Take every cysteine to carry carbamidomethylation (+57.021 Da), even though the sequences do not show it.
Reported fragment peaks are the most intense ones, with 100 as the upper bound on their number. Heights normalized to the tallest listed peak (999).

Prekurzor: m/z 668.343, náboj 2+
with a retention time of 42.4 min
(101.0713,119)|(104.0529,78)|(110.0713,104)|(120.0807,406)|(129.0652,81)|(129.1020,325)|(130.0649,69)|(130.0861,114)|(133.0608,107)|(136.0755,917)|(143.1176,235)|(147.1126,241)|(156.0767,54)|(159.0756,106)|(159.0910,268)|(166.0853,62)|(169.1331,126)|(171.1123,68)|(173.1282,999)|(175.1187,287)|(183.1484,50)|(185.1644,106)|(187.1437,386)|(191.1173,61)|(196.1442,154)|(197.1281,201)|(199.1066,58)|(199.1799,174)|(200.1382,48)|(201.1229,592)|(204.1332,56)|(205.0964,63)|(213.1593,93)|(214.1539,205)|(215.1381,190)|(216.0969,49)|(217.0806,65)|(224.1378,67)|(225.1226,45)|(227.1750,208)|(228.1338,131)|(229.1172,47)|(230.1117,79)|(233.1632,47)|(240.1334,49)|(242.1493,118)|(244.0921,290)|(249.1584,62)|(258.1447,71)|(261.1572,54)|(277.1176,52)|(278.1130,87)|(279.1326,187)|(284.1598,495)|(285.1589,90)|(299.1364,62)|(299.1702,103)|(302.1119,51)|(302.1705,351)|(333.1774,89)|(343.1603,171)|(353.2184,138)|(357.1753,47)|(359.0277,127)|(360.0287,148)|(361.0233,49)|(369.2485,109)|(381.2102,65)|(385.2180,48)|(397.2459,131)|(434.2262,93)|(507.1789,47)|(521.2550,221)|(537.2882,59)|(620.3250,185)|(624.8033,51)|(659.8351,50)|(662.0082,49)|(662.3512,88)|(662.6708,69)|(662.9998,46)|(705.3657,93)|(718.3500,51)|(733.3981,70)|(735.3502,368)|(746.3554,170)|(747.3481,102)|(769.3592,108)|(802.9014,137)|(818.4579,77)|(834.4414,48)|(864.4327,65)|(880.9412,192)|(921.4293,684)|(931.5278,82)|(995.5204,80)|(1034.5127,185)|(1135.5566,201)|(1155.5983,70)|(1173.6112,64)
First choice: SLTLWDVSTGEK
Match probability: 99%
PTMs: none
Intensity explained: 38%
Bonds covered: 9 of 11
Measured neutral mass: 1334.671 Da
Ions assigned: 129.10 -> y1-H2O; 130.09 -> y1-NH3; 147.11 -> y1; 159.09 -> immonium W; 173.13 -> a2; 201.12 -> b2; 258.14 -> y2-H2O; 284.16 -> b3-H2O; 302.17 -> b3; 333.18 -> y3; 397.25 -> b4-H2O; 434.23 -> y4; 521.26 -> y5; 620.33 -> y6; 659.84 -> precursor-NH3(2+); 735.35 -> y7; 921.43 -> y8; 1034.51 -> y9; 1135.56 -> y10

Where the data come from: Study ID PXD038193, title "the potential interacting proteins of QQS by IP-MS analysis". The sample was obtained from Arabidopsis thaliana. Sample details: material: anthers; time: flower stage 12-15; genotype: QQS overexpression (35S:QQS-GFP); extract: anti-GFP immunoprecipitation. The enzyme used for digestion was trypsin. Note that the data were acquired on LTQ with HCD fragmentation.